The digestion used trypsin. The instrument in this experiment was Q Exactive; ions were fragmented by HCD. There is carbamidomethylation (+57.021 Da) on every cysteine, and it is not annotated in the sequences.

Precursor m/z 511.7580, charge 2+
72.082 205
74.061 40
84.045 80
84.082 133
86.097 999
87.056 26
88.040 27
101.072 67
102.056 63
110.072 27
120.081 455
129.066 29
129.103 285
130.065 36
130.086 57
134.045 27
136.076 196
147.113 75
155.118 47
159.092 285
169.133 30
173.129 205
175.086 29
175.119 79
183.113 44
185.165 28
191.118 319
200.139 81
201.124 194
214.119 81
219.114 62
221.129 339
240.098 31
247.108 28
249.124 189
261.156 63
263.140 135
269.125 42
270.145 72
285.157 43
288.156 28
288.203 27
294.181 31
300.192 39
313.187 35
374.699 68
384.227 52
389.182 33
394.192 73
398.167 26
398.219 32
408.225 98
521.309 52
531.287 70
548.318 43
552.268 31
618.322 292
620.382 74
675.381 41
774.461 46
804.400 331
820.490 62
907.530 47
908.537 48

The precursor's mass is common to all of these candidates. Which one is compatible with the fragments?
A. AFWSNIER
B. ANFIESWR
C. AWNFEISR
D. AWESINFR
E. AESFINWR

The answer is A.

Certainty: 95%
What each peak is: Imm-E-H2O (84.05) | Imm-L/I (86.10) | Imm-N (87.06) | Imm-E (102.06) | Imm-F (120.08) | Imm-W (159.09) | y_1 (175.12) | a_2 (191.12) | b_2 (219.11) | y_6-NH3 2+ (394.19) | y_4 (531.29) | y_5 (618.32) | y_6 (804.40)